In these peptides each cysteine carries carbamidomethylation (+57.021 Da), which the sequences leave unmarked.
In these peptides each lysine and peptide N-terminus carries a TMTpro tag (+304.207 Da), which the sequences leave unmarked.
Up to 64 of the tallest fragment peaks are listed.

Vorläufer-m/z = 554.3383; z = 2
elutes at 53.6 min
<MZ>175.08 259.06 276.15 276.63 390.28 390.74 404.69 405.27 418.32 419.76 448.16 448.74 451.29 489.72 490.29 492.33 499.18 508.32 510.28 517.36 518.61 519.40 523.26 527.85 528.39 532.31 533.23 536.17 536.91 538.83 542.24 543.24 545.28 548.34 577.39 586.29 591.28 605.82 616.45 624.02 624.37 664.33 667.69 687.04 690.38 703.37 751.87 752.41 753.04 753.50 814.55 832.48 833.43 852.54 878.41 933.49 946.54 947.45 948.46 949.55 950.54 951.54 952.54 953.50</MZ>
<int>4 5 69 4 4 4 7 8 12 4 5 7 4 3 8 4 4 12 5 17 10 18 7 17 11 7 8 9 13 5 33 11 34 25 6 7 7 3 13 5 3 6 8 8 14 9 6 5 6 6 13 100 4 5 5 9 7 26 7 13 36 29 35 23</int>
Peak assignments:
y1	175.08
y2-NH3	259.06
y2	276.15
a1	390.28
y3	405.27
b1	418.32
y4	492.33
b2	517.36
precursor-H2O++	545.28
y5	591.28
b3	616.45
y6	690.38
b4	703.37
b5-H2O	814.55
b5	832.48
b5 isotope	833.43
b6	933.49
Putative peptide: LVVSETR
Confidence in the match: secure, 99%
Next best: none
PTMs: only the fixed ones
Calculated monoisotopic mass: 1106.6620 Da
Precursor error: +0.0 ppm
Explained intensity: 40%
Bond coverage: 6 of 6
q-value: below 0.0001

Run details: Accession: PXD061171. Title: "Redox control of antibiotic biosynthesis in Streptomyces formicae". The biological source of the sample is Streptomyces formicae. The sample: material: whole-cell biomass; medium: SFM agar; time: 5 days growth. Proteolysis was carried out with trypsin. MS/MS on Orbitrap Eclipse, fragmentation by CID. The fragment scans are low resolution (about ±0.5 m/z).